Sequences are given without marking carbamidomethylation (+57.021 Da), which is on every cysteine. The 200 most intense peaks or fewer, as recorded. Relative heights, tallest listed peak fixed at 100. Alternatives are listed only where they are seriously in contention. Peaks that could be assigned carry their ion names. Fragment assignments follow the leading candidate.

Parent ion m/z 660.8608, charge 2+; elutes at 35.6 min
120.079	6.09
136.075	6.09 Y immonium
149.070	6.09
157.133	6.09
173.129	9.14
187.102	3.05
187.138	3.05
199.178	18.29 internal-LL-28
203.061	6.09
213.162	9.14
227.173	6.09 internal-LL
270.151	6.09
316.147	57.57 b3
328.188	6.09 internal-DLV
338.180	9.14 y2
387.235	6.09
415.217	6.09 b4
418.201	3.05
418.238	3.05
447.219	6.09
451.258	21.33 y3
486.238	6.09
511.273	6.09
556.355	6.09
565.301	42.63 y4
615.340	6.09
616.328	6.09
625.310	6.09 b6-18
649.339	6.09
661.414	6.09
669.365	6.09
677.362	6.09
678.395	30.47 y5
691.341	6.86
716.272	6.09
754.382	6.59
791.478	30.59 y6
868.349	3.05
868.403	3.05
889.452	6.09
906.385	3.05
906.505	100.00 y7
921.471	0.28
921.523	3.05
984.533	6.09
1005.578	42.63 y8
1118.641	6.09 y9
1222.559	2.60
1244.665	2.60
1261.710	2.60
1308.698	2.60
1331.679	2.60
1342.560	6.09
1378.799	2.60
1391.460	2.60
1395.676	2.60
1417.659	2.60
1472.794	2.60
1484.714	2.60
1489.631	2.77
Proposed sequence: SDLVDLLNIYR, low, 50%; or SDIVDLLNIYR, low, 50%
The I/L forms fit the peaks equally well.

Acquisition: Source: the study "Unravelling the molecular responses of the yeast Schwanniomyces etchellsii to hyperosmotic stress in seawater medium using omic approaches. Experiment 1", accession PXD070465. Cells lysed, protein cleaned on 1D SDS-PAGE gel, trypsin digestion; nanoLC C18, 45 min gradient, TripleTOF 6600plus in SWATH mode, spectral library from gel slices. Experimental condition: organism: Schwanniomyces etchellsii; strain: CECT 11406; material: yeast cells. The proteins were cleaved with trypsin. Data were collected on TripleTOF 6600+.